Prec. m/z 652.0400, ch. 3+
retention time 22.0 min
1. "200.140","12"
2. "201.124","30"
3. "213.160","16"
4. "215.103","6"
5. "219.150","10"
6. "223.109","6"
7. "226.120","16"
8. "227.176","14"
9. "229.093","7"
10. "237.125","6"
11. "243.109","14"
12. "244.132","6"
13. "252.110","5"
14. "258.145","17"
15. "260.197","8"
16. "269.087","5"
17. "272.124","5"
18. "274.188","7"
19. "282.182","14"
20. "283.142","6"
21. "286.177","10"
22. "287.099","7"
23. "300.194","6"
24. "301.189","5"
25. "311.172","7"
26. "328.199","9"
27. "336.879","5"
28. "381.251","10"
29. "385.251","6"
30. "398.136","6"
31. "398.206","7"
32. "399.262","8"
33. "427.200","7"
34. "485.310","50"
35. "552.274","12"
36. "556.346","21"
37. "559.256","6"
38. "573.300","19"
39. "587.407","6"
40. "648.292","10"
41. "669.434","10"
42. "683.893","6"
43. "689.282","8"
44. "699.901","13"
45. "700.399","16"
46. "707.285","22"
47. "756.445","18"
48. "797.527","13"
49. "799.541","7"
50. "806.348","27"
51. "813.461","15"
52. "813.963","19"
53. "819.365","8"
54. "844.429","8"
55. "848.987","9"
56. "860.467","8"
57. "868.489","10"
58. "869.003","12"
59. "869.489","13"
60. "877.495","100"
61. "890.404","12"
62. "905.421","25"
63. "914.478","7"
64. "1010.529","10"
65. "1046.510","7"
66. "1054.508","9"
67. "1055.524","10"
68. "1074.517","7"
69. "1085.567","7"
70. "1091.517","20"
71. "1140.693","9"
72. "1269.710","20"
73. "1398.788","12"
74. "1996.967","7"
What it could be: {"TVGANLEETNKKLAPQIK": "99%"}
Error: +4.4 ppm
Explained intensity: 43%
Bonds covered: 10 of 17
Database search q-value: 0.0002
Peak annotations:
| m/z | ion |
|---|---|
| 201.12 | b(2) |
| 243.11 | int. GAN |
| 258.15 | b(3) |
| 260.20 | y(2) |
| 282.18 | int. LAP |
| 311.17 | b(4)-H2O |
| 399.26 | y(7)^2 |
| 485.31 | y(4) |
| 556.35 | y(5) |
| 669.43 | y(6) |
| 699.90 | y(12)^2 |
| 700.40 | y(12)^2 M+1 |
| 756.45 | y(13)^2 |
| 797.53 | y(7) |
| 813.46 | y(14)^2 |
| 813.96 | y(14)^2 M+1 |
| 848.99 | y(15)^2 |
| 868.49 | y(16)-H2O^2 |
| 877.50 | y(16)^2 |
| 1398.79 | y(12) |

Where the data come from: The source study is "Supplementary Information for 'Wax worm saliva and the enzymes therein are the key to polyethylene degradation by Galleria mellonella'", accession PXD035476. Derived from Galleria mellonella. Sample conditions: material: saliva; time: larva; medium: beeswax. The enzyme used for digestion was trypsin. Instrument of acquisition: Q Exactive HF.